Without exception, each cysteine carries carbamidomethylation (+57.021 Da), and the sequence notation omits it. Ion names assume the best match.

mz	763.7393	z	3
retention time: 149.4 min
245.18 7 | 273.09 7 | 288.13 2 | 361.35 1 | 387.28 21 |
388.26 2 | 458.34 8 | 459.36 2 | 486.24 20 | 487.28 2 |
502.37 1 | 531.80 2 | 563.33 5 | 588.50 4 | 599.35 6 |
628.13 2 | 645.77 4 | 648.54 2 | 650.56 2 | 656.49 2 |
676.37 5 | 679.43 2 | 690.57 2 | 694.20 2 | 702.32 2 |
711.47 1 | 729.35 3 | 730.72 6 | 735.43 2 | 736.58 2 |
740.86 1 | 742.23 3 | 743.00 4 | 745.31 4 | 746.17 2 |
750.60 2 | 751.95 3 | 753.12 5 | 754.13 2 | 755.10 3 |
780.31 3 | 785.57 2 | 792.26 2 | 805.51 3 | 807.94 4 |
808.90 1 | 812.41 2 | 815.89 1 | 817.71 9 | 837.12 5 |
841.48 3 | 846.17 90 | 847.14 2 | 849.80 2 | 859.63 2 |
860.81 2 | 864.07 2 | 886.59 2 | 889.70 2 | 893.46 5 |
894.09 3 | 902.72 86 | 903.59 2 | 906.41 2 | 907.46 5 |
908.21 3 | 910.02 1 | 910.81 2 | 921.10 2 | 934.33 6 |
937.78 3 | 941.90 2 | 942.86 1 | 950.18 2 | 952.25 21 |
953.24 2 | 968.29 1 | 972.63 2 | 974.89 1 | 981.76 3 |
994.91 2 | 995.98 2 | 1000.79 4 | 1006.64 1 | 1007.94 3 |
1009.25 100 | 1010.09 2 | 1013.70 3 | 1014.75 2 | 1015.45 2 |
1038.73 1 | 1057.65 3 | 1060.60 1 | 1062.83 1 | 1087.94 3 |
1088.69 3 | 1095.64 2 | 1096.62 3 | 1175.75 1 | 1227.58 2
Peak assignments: y_5 at 563.33, y_6 +I at 676.37, y_7 +E at 805.51, y_8 +E at 934.33, y_10²⁺ +LK at 588.50, y_13²⁺ +TID at 753.12, y_14²⁺ +E at 817.71, y_15²⁺ +G at 846.17, y_16²⁺ +L at 902.72, y_17²⁺ +V at 952.25, y_18²⁺ +N at 1009.25, b_2 +[Delta:H(2)C(2)]-VF at 273.09, b_3 +N at 387.28, b_4 +V at 486.24, b_5 +L at 599.35, b_7 +GE at 785.57, b_13²⁺ at 743.00, b_15²⁺ +EI at 864.07, b_16²⁺ +S at 907.46, a_2 at 245.18, a_4 or y_4-H2O at 458.34, b_3 M+1 at 388.26, b_4 M+1 at 487.28
Possible identities: {"[Delta:H(2)C(2)]-VFNVLGETIDLKEEISDSVR": "85%", "something unlisted": "15%"}
Calculated mass: 2288.1900 Da; Matched intensity: 71%; Bonds covered: 12 of 19; Source protein: ATP synthase subunit beta (atpD, A6QIU7); Stretches of unproven order: V1-F2, T8-D10, L11-K12, D17-R20

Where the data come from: Species: Staphylococcus aureus subsp. aureus str. Newman. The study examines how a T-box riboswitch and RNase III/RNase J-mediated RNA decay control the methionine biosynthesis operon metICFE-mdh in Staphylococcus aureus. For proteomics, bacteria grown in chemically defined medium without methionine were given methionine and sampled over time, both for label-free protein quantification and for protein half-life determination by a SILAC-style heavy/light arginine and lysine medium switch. The sample: strain: Newman; material: cells; medium: chemically defined medium without methionine; treatment: methionine addition after methionine deprivation; dose: 10 mM methionine; time: 240 min after methionine addition; method: Orbitrap Elite, label-free. Digested with trypsin. The data were collected using CID fragmentation. The fragment scans are low resolution (about ±0.5 m/z).